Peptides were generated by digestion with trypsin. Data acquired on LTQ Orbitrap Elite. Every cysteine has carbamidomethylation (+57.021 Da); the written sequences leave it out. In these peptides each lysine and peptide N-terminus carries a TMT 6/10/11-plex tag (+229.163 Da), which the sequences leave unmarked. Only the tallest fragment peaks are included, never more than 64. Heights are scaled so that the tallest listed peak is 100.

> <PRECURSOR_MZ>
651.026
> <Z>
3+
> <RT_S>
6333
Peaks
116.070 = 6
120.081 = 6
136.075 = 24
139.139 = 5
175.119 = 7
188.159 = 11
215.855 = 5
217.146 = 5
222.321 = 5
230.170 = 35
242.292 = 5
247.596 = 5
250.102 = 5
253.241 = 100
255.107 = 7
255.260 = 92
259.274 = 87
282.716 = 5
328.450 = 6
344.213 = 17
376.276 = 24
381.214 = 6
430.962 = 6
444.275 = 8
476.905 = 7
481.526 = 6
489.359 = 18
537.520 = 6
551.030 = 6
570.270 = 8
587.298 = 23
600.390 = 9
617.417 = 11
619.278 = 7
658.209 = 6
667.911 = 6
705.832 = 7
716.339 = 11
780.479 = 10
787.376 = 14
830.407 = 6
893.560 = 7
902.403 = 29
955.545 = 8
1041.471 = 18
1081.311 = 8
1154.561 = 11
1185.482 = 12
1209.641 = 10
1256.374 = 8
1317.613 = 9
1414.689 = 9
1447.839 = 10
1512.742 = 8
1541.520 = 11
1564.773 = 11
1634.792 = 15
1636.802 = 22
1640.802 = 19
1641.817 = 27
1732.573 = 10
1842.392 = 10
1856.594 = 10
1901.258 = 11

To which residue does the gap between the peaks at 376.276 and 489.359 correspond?
Peak-to-peak difference 113.083; matches leucine or isoleucine (L/I), residue mass 113.084.

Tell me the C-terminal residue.
Lysine, i.e. K.

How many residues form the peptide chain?
A total of 12 residues.

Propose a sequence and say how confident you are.
NQDEADRLYQLK - high, 99%

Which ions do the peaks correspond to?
{"136.075": "immonium Y", "230.170": "whole tag", "344.213": "b1", "376.276": "y1", "444.275": "a2", "489.359": "y2", "570.270": "b3-NH3", "587.298": "b3", "600.390": "y3-NH3", "617.417": "y3", "716.339": "b4", "780.479": "y4", "787.376": "b5", "893.560": "y5", "902.403": "b6", "1041.471": "b7-NH3", "1154.561": "b8-NH3", "1317.613": "b9-NH3"}

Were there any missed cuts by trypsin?
Yes, 1; the enzyme did not cut after R7.

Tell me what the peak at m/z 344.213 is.
m/z 344.213 is identified as b1, representing the first residue (N), charge 1+.